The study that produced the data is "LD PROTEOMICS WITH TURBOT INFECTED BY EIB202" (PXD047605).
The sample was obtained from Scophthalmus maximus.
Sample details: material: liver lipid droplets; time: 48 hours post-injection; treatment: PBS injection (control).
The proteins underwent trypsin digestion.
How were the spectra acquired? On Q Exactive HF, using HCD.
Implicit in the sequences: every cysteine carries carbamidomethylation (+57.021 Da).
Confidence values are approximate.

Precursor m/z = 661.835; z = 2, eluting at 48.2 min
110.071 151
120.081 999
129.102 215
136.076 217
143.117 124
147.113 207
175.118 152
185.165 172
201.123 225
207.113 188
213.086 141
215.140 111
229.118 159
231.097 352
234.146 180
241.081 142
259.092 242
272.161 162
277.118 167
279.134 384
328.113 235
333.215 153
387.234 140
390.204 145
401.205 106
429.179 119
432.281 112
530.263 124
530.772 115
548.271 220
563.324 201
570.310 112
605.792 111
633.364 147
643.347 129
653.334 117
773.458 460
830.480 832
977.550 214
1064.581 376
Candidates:
  EESFGPIMVVSK [near certain]
Modified residues: none | Chemical formula: C59H95N13O19S | Calculated monoisotopic mass: 1321.6588 Da | Backbone bonds with an ion: 9 of 11 | Stretches of unproven order: P6-I7
Ions assigned: imm(F) (120.081), y1-H2O (129.102), y1 (147.113), a2 (231.097), y2 (234.146), b2-H2O (241.081), b2 (259.092), b3-H2O (328.113), y3 (333.215), y7 2+ (387.234), y4 (432.281), y5 (563.324), y7 (773.458), y8 (830.480), y9 (977.550), y10 (1064.581)